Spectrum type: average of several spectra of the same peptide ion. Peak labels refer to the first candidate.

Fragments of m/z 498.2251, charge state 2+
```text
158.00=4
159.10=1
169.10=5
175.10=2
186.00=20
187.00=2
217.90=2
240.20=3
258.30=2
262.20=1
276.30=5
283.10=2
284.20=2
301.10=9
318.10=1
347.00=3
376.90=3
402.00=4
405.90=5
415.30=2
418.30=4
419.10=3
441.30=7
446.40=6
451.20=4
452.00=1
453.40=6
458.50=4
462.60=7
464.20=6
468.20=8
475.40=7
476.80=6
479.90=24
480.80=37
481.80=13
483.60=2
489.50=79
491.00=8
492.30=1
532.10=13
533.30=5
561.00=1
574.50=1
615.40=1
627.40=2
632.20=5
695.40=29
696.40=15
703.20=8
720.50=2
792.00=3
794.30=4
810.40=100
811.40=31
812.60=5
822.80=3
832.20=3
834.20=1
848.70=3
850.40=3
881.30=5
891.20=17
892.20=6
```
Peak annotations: 276.30 -> y2; 418.30 -> y4; 532.10 -> y5; 695.40 -> y6; 810.40 -> y7; 441.30 -> y8^2+; 186.00 -> b2; 301.10 -> b3; 464.20 -> b4; 169.10 -> b2-NH3; 283.10 -> b3-H2O; 632.20 -> b6-NH3; 703.20 -> b7-NH3; 158.00 -> a2; 489.50 -> prec-H2O^2+; 696.40 -> y6 isotope; 811.40 -> y7 isotope
Proposed peptides:
* NADYNAAEK, firm
Modifications: none
Molecular formula: C41H62N12O17
Calculated monoisotopic mass: 994.4356 Da
Matched intensity: 59%
Cleavages seen: 6 of 8
Protein match: Periplasmic murein peptide-binding protein MppA (mppA, P77348)
Protein's organism: Escherichia coli

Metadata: Sample source (organism): Escherichia coli. The fragments were produced by CID. Fragments were measured at unit resolution, so match them within 0.5 m/z.